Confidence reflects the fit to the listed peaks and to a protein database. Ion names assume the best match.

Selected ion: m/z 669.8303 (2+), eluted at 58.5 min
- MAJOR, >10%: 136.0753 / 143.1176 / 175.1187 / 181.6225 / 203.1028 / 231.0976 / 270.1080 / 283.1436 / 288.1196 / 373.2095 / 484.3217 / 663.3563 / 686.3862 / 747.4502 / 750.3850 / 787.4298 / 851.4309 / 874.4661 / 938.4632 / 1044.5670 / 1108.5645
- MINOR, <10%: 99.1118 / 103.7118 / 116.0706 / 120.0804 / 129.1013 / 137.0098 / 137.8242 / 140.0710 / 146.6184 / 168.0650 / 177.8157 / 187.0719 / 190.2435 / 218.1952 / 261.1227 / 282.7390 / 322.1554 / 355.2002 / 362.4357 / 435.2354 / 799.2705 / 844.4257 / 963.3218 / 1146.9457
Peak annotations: {"175.1187": "y1 +R", "322.1554": "y2 +M[Oxidation]", "435.2354": "y3 +I", "663.3563": "y5 +DI", "750.3850": "y6 +S", "851.4309": "y7 +T", "938.4632": "y8 +S", "1108.5645": "y10 +GI", "231.0976": "b2 +TE", "288.1196": "b3 +G", "484.3217": "y4-CH4SO", "686.3862": "y6-CH4SO", "787.4298": "y7-CH4SO", "874.4661": "y8-CH4SO", "1044.5670": "y10-CH4SO", "270.1080": "b3-H2O", "203.1028": "a2", "187.0719": "internal EG"}
Shortlist:
1) TEGISTSDIIM[Oxidation]R	99%
PTMs: oxidation on M11; Molecular formula: C54H95N15O22S; Monoisotopic mass: 1337.6497 Da; Precursor error: -2.7 ppm; Share of listed intensity explained: 73%; Bonds covered: 9 of 11; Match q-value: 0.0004; Measured neutral mass: 1337.646 Da; Residues whose order the peaks leave open: T1-E2, D8-I9

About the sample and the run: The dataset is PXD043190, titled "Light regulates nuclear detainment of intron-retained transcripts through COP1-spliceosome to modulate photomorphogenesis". organism=Arabidopsis thaliana. Immunoprecipitation of tagged DCS proteins, on-bead Lys-C/trypsin digestion, StageTip cleanup; Easy-nLC 1200 with a 35 cm C18 column, 75 min gradient; Orbitrap Eclipse DDA with HCD fragmentation and ion-trap MS2. Recorded for this sample: genotype: DCS1 overexpression (YFP tag); treatment: immunoprecipitation bait DCS1 (YFP tag). Digest: trypsin. Fragmentation mode: HCD.